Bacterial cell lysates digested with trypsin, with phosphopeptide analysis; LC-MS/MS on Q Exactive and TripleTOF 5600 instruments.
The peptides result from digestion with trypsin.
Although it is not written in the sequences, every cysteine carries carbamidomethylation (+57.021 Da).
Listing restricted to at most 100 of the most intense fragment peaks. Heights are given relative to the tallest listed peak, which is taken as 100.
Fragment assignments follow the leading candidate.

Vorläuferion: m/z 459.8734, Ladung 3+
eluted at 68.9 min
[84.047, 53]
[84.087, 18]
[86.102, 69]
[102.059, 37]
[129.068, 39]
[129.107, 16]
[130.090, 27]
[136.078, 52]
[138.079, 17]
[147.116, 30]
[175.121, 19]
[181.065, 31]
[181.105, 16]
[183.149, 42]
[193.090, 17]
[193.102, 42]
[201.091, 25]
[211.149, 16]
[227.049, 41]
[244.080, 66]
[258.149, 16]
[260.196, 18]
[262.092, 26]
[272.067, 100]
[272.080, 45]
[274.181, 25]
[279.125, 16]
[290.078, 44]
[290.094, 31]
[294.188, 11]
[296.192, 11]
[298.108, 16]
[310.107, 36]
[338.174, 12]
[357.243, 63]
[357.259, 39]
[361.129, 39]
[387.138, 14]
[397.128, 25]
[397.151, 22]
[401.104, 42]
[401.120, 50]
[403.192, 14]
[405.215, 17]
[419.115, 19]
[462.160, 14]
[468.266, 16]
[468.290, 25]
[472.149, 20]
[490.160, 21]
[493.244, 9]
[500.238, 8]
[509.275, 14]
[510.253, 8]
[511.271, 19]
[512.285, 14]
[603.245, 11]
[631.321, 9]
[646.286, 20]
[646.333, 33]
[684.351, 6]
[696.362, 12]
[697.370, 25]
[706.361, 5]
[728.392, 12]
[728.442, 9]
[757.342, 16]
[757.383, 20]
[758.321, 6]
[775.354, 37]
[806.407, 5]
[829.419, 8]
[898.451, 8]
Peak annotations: 260.20 y2 +IK | 357.24 y3 +P | 646.33 y5 +CE | 775.35 y6 +E | 290.08 b2 +EC | 419.12 b3 +E | 490.16 b4 +A | 603.25 b5 +I | 468.29 y4-H2O | 757.34 y6-H2O | 272.07 b2-H2O | 401.12 b3-H2O | 472.15 b4-H2O | 462.16 a4
Possible peptides:
1. ECEAIECEPIK, confident
Molecular formula: C56H92N14O22S2
Explained intensity: 26%
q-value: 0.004
Source protein: NADH dehydrogenase (BIZ48_04810, A0A1Q9J9H5)
Residues: 729-739
Measured neutral mass: 1376.598 Da